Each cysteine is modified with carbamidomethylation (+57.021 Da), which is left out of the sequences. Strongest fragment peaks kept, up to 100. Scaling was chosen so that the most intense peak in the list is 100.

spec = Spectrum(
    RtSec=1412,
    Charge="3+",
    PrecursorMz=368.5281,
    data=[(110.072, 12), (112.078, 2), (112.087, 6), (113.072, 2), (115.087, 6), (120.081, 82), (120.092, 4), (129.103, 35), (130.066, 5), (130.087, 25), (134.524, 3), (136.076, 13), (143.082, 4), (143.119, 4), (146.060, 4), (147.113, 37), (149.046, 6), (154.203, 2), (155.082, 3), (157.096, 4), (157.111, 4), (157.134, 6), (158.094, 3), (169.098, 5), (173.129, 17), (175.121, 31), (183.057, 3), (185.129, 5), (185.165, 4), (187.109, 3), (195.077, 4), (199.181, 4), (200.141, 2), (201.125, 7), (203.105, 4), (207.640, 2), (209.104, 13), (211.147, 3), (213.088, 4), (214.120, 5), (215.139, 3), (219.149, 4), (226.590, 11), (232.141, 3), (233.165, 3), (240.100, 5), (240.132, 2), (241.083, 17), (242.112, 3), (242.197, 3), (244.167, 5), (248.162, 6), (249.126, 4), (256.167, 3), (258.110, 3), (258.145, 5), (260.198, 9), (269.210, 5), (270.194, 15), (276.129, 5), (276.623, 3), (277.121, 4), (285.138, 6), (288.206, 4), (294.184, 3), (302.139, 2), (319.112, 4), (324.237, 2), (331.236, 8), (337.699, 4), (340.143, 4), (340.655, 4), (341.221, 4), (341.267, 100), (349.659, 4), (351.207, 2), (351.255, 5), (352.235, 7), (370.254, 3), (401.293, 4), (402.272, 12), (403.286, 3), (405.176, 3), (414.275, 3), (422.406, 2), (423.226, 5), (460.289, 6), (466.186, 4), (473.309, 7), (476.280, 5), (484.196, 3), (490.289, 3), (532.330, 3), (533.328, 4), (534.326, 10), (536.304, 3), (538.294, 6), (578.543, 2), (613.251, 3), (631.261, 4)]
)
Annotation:
110.072 imm. H
120.081 imm. F
129.103 y(1)-18
130.087 y(1)-17
147.113 y(1)
209.104 b(2)
214.120 AAA internal
256.167 AAL internal
260.198 y(2)
331.236 y(3)
340.143 b(3)
402.272 y(4)
466.186 b(5)-18
473.309 y(5)
484.196 b(5)
613.251 b(6)-18
631.261 b(6)
Proposed peptide: AHMGSFAAALK
Reliability: secure
PTMs: none
Formula: C49H78N14O13S
Bond coverage: 8 of 10
Precursor neutral mass: 1102.562 Da

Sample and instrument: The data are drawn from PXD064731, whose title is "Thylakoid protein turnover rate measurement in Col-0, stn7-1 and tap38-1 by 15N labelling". Sample: Arabidopsis thaliana. Sample details: strain: Col-0; genotype: wild type; treatment: 15N metabolic labelling. The sample was digested using trypsin. Instrument = Orbitrap Exploris 240; fragmentation = HCD.